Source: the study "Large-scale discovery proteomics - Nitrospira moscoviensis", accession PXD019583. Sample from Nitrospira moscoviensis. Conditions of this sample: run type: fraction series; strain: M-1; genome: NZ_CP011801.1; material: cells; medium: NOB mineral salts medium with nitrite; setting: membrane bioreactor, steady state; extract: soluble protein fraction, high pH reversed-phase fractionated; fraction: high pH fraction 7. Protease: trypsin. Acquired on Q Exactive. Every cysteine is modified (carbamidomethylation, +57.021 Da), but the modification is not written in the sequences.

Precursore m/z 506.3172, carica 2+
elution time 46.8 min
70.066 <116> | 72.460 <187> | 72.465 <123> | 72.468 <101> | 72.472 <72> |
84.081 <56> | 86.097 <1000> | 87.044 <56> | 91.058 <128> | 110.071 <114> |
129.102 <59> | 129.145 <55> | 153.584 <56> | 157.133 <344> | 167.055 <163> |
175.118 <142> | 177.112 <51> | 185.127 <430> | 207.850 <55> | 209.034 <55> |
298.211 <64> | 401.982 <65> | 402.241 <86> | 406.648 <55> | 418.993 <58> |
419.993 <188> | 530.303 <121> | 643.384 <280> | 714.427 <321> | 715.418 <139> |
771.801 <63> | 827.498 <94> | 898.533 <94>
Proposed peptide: LALALQQVR
Probability: 99%
Mods: none; Molecular formula: C45H82N14O12; Share of listed intensity explained: 60%; Bonds covered: 7 of 8; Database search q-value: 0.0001; Precursor neutral mass: 1010.620 Da; Residues the ladder does not order: Q7-V8
Fragment ions: 86.097 is imm(L/I), 157.133 is a_2, 175.118 is y_1, 185.127 is b_2, 298.211 is b_3, 402.241 is y_3, 530.303 is y_4, 643.384 is y_5, 714.427 is y_6, 827.498 is y_7, 898.533 is y_8